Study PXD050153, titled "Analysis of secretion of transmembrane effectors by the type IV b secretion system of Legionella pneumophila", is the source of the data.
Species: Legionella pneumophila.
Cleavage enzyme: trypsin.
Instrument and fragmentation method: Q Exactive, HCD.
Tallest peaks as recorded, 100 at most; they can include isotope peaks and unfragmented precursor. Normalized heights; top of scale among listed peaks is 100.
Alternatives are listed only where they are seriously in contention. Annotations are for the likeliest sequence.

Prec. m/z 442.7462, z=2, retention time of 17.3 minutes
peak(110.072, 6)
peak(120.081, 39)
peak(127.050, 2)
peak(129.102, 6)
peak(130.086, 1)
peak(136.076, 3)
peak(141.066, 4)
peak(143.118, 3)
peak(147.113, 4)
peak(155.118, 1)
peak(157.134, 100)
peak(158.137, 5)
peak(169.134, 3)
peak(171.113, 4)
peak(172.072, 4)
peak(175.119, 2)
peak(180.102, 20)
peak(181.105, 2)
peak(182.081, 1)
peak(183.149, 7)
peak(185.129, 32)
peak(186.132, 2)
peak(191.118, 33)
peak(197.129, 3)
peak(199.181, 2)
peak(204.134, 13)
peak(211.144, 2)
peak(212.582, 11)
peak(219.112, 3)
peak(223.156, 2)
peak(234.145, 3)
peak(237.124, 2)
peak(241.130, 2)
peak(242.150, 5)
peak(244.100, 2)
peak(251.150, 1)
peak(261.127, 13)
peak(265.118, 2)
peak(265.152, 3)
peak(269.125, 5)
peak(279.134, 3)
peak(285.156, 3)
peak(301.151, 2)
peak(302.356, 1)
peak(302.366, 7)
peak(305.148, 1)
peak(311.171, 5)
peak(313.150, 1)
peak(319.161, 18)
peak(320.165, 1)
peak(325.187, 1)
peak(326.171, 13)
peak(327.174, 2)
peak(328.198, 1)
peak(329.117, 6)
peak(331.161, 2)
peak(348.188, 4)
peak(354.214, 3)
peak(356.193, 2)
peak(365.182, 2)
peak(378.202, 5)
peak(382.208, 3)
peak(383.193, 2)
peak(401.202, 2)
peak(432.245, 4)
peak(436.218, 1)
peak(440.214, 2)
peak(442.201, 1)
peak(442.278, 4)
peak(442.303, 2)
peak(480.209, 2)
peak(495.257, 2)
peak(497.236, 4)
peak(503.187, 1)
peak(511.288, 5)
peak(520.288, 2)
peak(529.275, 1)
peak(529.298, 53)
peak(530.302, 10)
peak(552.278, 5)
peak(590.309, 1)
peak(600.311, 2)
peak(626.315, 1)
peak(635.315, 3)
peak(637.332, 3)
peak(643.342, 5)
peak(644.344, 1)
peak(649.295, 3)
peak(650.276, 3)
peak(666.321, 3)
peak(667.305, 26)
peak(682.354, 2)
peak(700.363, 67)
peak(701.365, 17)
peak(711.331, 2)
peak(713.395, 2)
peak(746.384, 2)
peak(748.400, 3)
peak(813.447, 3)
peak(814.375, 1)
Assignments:
- y(1) +K, 147.11
- y(2) +G, 204.13
- y(3) +D, 319.16
- y(4) +I, 432.25
- y(5) +P, 529.30
- y(5)^2, 265.15
- y(6) +N, 643.34
- y(7) +G, 700.36
- y(8) +L, 813.45
- b(2) +AL, 185.13
- b(3) +G, 242.15
- b(4) +N, 356.19
- y(1)-H2O, 129.10
- y(1)-NH3, 130.09
- y(3)-H2O, 301.15
- y(5)-H2O, 511.29
- y(6)-NH3, 626.32
- y(7)-H2O, 682.35
- b(5)-NH3, 436.22
- a(2), 157.13
- a(4), 328.20
- int(LG-CO), 143.12
- int(LG), 171.11
- int(GN), 172.07
- int(PI-CO), 183.15
- int(PI), 211.14
- int(GNP), 269.13
- int(LGN), 285.16
- int(NPI), 325.19
- int(PID), 326.17
- int(LGNP), 382.21
- int(PIDG), 383.19
- int(NPID), 440.21
- a(2)+i, 158.14
- b(2)+i, 186.13
- y(3)+i, 320.17
- int(PID)+i, 327.17
- y(5)+i, 530.30
- y(6)+i, 644.34
- y(7)+i, 701.37
Proposed peptides:
1. ALGNPIDGK - 0.99
Modified residues: none | Molecular formula: C38H65N11O13 | Bonds covered: 8 of 8 | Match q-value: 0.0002 | From protein: ATP synthase subunit alpha 2 (atpA2, Q5ZR99) | Location: 114-122 | Observed mass: 883.478 Da